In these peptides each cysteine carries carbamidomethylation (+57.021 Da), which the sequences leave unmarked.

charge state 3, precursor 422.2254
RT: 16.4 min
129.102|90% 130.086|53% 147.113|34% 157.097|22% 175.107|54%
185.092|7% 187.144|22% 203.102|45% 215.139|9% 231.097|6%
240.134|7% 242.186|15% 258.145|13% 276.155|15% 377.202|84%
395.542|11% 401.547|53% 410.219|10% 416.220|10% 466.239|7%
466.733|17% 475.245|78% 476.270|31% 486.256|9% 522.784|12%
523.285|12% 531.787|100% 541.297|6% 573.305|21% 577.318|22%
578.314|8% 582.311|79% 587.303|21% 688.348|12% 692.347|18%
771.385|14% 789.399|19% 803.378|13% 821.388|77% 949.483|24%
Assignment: TTLKEDTVTEK
Chance of being right: 99%
Modifications: none; Calculated mass: 1263.6558 Da; Intensity explained: 88%; Cleavages seen: 10 of 10; Neutral mass: 1263.654 Da; Order taken from the database: none
Assignments:
129.102|90%(y1-H2O) 130.086|53%(y1-NH3) 147.113|34%(y1) 157.097|22%(unknown) 175.107|54%(a2)
185.092|7%(b2-H2O) 187.144|22%(int(TL-CO)) 203.102|45%(b2) 215.139|9%(int(TL)) 231.097|6%(int(TE))
240.134|7%(unknown) 242.186|15%(int(LK)) 258.145|13%(y2-H2O) 276.155|15%(y2) 377.202|84%(y3)
395.542|11%(unknown) 401.547|53%(unknown) 410.219|10%(unknown) 416.220|10%(parent-H2O+++) 466.239|7%(y8-H2O++)
466.733|17%(y8-NH3++) 475.245|78%(y8++) 476.270|31%(y4) 486.256|9%(b9-H2O++) 522.784|12%(y9-H2O++)
523.285|12%(y9-H2O++ isotope) 531.787|100%(y9++) 541.297|6%(unknown) 573.305|21%(y10-H2O++) 577.318|22%(y5)
578.314|8%(unknown) 582.311|79%(y10++) 587.303|21%(unknown) 688.348|12%(b6) 692.347|18%(y6)
771.385|14%(b7-H2O) 789.399|19%(b7) 803.378|13%(y7-H2O) 821.388|77%(y7) 949.483|24%(y8)

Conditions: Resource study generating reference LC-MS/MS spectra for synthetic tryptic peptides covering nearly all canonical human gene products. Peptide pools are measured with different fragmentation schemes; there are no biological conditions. Sample details: run type: standard. Fragmentation method: HCD. These are synthetic peptides, not a digest.